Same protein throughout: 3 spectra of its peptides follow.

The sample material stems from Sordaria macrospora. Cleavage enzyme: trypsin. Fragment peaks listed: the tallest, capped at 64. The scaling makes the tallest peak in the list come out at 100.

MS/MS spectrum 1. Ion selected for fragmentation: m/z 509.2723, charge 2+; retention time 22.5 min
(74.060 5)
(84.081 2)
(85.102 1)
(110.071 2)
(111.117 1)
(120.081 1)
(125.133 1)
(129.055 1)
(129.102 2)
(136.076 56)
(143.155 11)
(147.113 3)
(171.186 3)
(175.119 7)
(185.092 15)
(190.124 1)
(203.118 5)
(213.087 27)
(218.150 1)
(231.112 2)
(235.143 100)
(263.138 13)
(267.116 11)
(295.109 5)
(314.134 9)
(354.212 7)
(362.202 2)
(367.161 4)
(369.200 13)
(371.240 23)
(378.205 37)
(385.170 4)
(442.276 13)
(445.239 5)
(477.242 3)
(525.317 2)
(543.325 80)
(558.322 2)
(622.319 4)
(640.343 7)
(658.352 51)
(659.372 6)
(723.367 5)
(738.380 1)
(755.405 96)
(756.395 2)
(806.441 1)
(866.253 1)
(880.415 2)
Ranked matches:
  YVPDTAPVR, probability 0.99
Fragment annotation: 74.060 immonium T | 136.076 immonium Y | 175.119 y1 | 185.092 internal PD-28 | 213.087 internal PD | 235.143 a2 | 263.138 b2 | 314.134 internal PDT | 354.212 y3-17 | 369.200 y7-18^2+ | 371.240 y3 | 378.205 y7^2+ | 385.170 internal PDTA | 442.276 y4 | 525.317 y5-18 | 543.325 y5 | 640.343 y6-18 | 658.352 y6 | 738.380 y7-17 | 755.405 y7

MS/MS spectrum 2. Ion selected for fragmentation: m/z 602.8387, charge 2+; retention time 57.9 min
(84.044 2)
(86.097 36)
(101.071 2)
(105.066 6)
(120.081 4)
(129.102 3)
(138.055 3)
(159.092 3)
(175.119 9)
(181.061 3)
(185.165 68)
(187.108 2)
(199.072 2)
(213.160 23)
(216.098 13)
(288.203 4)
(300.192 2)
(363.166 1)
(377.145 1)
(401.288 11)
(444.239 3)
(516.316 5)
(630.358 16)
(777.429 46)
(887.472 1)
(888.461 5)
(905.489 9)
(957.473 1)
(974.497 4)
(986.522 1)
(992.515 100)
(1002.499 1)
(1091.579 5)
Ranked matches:
  LVSQFNDLLR, probability 0.99
Fragment annotation: 84.044 immonium Q-17 | 86.097 immonium L/I | 101.071 immonium Q | 120.081 immonium F | 175.119 y1 | 185.165 a2 | 187.108 internal VS | 213.160 b2 | 216.098 internal SQ | 288.203 y2 | 300.192 b3 | 363.166 internal SQF | 377.145 internal FND | 401.288 y3 | 444.239 y7-18^2+ | 516.316 y4 | 630.358 y5 | 777.429 y6 | 887.472 y7-18 | 888.461 y7-17 | 905.489 y7 | 974.497 y8-18 | 992.515 y8 | 1091.579 y9

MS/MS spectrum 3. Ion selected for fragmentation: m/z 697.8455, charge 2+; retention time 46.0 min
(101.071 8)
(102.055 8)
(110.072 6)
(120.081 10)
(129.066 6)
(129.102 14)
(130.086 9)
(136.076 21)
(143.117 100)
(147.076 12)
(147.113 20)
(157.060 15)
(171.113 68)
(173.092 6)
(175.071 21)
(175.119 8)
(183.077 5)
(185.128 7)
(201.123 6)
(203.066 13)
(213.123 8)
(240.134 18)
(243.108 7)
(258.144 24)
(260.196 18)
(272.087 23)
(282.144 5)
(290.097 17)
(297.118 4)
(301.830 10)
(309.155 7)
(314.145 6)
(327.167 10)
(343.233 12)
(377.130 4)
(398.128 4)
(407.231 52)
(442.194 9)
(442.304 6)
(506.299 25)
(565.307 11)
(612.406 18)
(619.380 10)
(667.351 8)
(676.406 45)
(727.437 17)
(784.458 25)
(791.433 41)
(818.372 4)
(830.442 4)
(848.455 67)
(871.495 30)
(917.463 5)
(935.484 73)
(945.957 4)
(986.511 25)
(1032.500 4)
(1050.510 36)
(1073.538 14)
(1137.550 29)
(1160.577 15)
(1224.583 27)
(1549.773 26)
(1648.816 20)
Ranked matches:
  GLSSDSGN(deam)GLVM(ox)LK, probability 0.99
Fragment annotation: 129.102 y1-18 | 130.086 y1-17 | 143.117 a2 | 147.076 internal SS-28 | 147.113 y1 | 157.060 internal SS-18 | 171.113 b2 | 175.071 internal SS | 201.123 internal LS | 203.066 internal SD | 240.134 b3-18 | 258.144 b3 | 260.196 y2 | 272.087 internal SSD-18 | 290.097 internal SSD | 327.167 b4-18 | 343.233 y3-64 | 377.130 internal SSDS | 407.231 y3 | 442.194 b5-18 | 442.304 y4-64 | 506.299 y4 | 612.406 y6-64 | 619.380 y5 | 676.406 y6 | 727.437 y7-64 | 784.458 y8-64 | 791.433 y7 | 848.455 y8 | 935.484 y9 | 986.511 y10-64 | 1032.500 y10-18 | 1050.510 y10 | 1073.538 y11-64 | 1137.550 y11 | 1160.577 y12-64 | 1224.583 y12

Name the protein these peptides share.
Twinfilin (SMACR_05307, A0A8S8ZSN1).

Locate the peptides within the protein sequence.
LVSQFNDLLR (11-20), YVPDTAPVR (90-98), GLSSDSGNGLVMLK (195-208).

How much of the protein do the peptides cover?
Out of 339 residues, 33; that is 10%.